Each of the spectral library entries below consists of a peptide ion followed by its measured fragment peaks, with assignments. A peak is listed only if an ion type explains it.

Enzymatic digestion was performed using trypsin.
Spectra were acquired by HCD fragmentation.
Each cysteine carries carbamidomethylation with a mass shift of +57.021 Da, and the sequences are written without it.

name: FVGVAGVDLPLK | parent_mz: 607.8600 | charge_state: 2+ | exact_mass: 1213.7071
# M/Z	Relative intensity [%]	Ion
147.113	13	y1
157.097	6	int. VG
183.149	7	int. LP-CO
201.124	5	int. DL-CO
211.145	8	int. LP
219.149	100	a2
228.135	6	int. GVA
229.118	3	int. DL
247.144	35	b2
260.198	11	y2
304.166	34	b3
339.240	3	y3-H2O
343.162	11	int. AGVD
357.250	71	y3
470.334	22	y4
585.359	16	y5
741.453	29	y7
812.489	51	y8
968.578	57	y10
END
Probability: 99%

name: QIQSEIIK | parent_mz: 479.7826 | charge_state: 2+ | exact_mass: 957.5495
# M/Z	Relative intensity [%]	Ion
147.112	100	y1
214.154	83	a2
217.081	30	int. SE
224.138	28	b2-H2O
225.122	36	b2-NH3
242.150	24	b2
260.196	74	y2
330.165	28	int. SEI
345.139	31	int. QSE
352.198	25	b3-H2O
353.180	29	b3-NH3
373.280	23	y3
440.214	22	b4-NH3
458.223	27	int. IQSE
470.776	87	precursor-H2O^2
568.272	95	b5-H2O
589.354	95	y5
681.353	78	b6-H2O
699.402	24	y6-H2O
700.386	77	y6-NH3
717.413	78	y6
END
Probability: 99%

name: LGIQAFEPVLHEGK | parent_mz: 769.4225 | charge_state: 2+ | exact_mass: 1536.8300
# M/Z	Relative intensity [%]	Ion
143.118	11	a2
171.113	17	b2
200.103	10	int. QA
204.134	12	y2
242.150	36	int. IQ
267.109	15	int. HE
284.196	15	b3
299.171	25	int. GIQ
315.167	12	y3-H2O
333.177	6	y3
370.207	23	int. GIQA
412.255	13	b4
452.225	6	y4-H2O
470.236	49	y4
483.291	6	b5
576.317	21	int. PVLHE
583.319	36	y5
618.824	13	y11-H2O^2
619.318	18	y11-NH3^2
761.433	5	y7-H2O
779.442	100	y7
890.472	21	y8-H2O
908.482	26	y8
1055.551	61	y9
1126.586	62	y10
1237.614	19	y11-NH3
1254.642	12	y11
END
Probability: 99%

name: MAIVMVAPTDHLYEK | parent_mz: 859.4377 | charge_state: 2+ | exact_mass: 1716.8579
# M/Z	Relative intensity [%]	Ion
147.112	8	y1
185.164	50	int. IV-CO
203.085	89	b2
203.119	13	int. VM-CO
213.160	22	int. IV
231.116	14	int. VM
316.168	100	b3
415.236	23	b4
439.224	25	y3
501.751	16	y8^2
689.358	20	y5
1002.502	83	y8
1073.535	82	y9
1172.593	26	y10
1303.635	24	y11
1402.698	20	y12
1403.705	28	y12 13C
END
Probability: 99%